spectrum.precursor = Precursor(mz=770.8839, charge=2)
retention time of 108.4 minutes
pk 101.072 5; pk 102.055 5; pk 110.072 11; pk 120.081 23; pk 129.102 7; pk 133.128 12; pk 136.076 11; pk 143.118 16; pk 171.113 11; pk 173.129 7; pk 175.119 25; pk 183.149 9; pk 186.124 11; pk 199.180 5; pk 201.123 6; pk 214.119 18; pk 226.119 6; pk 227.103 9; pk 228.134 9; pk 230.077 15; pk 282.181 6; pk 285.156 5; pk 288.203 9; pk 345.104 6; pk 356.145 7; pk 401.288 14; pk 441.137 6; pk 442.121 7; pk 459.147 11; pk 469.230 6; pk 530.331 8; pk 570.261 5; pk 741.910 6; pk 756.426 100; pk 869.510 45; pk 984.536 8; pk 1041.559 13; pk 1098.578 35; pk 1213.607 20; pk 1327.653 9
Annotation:
756.43,y_6+
869.51,y_7+
1098.58,y_10+
175.12,y_1+
1213.61,y_11+
214.12,b_2+
230.08,int. ND
401.29,y_3+
1041.56,y_9+
186.12,a_2+
228.13,int. IN
1327.65,y_12+
288.20,y_2+
227.10,int. PE
984.54,y_8+
530.33,y_4+
356.15,int. PEE
469.23,int. LPEE
345.10,int. DGGD
102.06,E immonium
Putative peptide: [Carbamyl]-GINDGGDLPEELLR
Match confidence: confident, 99%
Lower-ranked matches: -
Mods: carbamylation on the N-terminus | Elemental formula: C64H105N19O25 | Protein: Cytohesin-1 (CYTH1, Q15438) | Residues: 220-233 | Organism: Homo sapiens | Observed mass: 1539.753 Da | Stretches of unproven order: G1-I2, P9-E10

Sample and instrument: Sample species: Homo sapiens. Sample conditions: material: T lymphocyte nuclei; extract: TiO2 phosphopeptide enrichment; silac mix: resting vs IL-2 stimulated 5 min. Protease for the digest: trypsin. Tandem mass spectra were obtained by HCD.